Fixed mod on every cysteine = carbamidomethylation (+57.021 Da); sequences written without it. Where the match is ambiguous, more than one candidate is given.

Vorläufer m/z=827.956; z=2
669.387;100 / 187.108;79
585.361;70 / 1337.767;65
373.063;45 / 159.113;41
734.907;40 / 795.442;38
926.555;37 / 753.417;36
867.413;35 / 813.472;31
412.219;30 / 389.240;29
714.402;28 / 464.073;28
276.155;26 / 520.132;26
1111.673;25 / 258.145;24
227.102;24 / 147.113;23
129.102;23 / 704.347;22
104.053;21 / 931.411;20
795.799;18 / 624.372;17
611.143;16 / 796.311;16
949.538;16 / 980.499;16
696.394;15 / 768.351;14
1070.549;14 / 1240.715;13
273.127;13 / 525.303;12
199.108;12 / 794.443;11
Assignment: SVMPEGKLVEPVLEK 0.99
Cleavages seen: 11 of 14; Neutral mass: 1653.897 Da
Fragment annotation: 147.113: y1 | 276.155: y2 | 389.240: y3 | 585.361: y5 | 714.402: y6 | 813.472: y7 | 926.555: y8 | 1111.673: y10 | 1240.715: y11 | 1337.767: y12 | 669.387: y12^2 | 734.907: y13^2 | 187.108: b2 | 1070.549: b10 | 129.102: y1-18 | 258.145: y2-18 | 696.394: y6-18 | 159.113: a2 | 199.108: int(PE-28) | 227.102: int(PE) | 412.219: int(PEGK) | 525.303: int(PEGKL) | 624.372: int(PEGKLV) | 104.053: imm(M)

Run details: Sample details: run type: standard. Fragmentation technique: HCD. Material: synthetic peptides.